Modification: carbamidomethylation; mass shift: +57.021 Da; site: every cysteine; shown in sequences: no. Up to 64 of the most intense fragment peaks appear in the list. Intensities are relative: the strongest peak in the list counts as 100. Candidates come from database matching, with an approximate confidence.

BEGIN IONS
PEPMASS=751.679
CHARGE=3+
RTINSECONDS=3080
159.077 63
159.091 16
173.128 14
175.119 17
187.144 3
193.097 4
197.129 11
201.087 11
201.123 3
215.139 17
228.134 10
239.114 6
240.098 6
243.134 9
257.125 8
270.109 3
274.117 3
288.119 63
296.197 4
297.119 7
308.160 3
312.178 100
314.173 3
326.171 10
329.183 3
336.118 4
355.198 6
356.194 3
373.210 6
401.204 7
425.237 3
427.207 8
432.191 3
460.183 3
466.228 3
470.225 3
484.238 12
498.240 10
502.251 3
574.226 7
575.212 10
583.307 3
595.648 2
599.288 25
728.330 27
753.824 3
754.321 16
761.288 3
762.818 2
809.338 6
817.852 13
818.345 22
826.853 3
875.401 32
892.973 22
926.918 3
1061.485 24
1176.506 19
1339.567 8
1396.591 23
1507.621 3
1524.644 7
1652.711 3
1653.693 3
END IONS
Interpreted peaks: y1 +R (175.119) | y2 +H (312.178) | y3 +D (427.207) | y4 +A (498.240) | y5 +T (599.288) | y6 +E (728.330) | y7 +F (875.401) | y8 +W (1061.485) | y9 +D (1176.506) | y10 +Y (1339.567) | y11 +G (1396.591) | y12 +Q (1524.644) | y12^2+ (762.818) | y13 +Q (1652.711) | y13^2+ (826.853) | y15^2+ +TV (926.918) | b2 +SA (159.077) | b3 +E (288.119) | b4 +L (401.204) | b5 +T (502.251) | y12-NH3 (1507.621) | y12-H2O^2+ (753.824) | y12-NH3^2+ (754.321) | y13-H2O^2+ (817.852) | y13-NH3^2+ (818.345) | b3-H2O (270.109) | b5-H2O (484.238) | b6-H2O (583.307) | a4 (373.210) | TV-CO internal (173.128) | LT-CO internal (187.144) | LT-H2O internal (197.129) | AE internal (201.087) | TV internal (201.123) | LT internal (215.139) | VQ internal (228.134) | EL internal (243.134) | QQ internal (257.125) | AEL internal (314.173) | TVQ internal (329.183) | GYD internal (336.118) | VQQ internal (356.194) | imm(W) (159.091)
Putative peptide: SAELTVQQGYDWFETADHR - confident
Modifications: none
Chemical formula: C99H141N27O34
Calculated monoisotopic mass: 2252.0134 Da
Intensity explained: 85%
Backbone bonds with an ion: 17 of 18
Protein match: DUF4136 domain-containing protein (CCNA_00124, A0A0H3C597)
Location: 73-91
Precursor neutral mass: 2252.015 Da
Residues whose order the peaks leave open: S1-A2

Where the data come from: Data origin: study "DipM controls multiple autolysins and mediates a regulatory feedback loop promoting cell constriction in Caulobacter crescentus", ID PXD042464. Sample source (organism): Caulobacter vibrioides. Recorded for this sample: strain: NA1000 derivative; material: cells; extract: anti-FLAG co-immunoprecipitation after formaldehyde crosslinking. The enzyme used for digestion was trypsin. Spectra were acquired by HCD fragmentation; the instrument was Q Exactive Plus.